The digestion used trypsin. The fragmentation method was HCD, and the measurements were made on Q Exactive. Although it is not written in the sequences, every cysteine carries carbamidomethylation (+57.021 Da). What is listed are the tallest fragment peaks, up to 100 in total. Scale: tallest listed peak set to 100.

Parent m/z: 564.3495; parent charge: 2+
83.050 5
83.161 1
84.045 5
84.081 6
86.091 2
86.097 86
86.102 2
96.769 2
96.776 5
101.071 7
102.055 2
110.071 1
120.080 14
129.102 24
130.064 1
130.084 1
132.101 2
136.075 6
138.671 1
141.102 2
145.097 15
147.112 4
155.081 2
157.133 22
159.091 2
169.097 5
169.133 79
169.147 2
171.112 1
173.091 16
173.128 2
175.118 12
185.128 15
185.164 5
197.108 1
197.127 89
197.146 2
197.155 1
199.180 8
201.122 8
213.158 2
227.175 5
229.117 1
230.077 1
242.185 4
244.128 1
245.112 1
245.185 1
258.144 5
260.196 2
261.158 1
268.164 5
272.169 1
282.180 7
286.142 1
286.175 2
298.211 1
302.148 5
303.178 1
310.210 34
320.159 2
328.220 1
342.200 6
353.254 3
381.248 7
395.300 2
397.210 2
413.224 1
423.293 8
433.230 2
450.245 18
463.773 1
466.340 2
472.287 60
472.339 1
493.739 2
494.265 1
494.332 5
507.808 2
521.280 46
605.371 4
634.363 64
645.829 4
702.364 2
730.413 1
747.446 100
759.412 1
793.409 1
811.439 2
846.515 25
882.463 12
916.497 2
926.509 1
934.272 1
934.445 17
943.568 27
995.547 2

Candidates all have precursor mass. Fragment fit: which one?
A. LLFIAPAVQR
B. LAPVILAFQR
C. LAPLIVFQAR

B; LAPVILAFQR.

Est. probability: 99%
Annotated peaks:
| m/z | ion |
|---|---|
| 84.045 | Q-NH3 immonium |
| 86.097 | L/I immonium |
| 101.071 | Q immonium |
| 120.080 | F immonium |
| 141.102 | internal AP-CO |
| 157.133 | a2 |
| 169.097 | internal AP |
| 169.133 | internal PV-CO |
| 175.118 | y1 |
| 185.128 | b2 |
| 185.164 | internal VI-CO |
| 197.127 | internal PV |
| 199.180 | internal IL-CO |
| 213.158 | internal VI |
| 227.175 | internal IL |
| 268.164 | internal APV |
| 282.180 | b3 |
| 298.211 | internal ILA |
| 303.178 | y2 |
| 310.210 | internal PVI |
| 353.254 | a4 |
| 381.248 | b4 |
| 423.293 | internal PVIL |
| 450.245 | y3 |
| 463.773 | y8-NH3++ |
| 466.340 | a5 |
| 472.287 | y8++ |
| 494.332 | b5 |
| 507.808 | y9++ |
| 521.280 | y4 |
| 634.363 | y5 |
| 747.446 | y6 |
| 846.515 | y7 |
| 943.568 | y8 |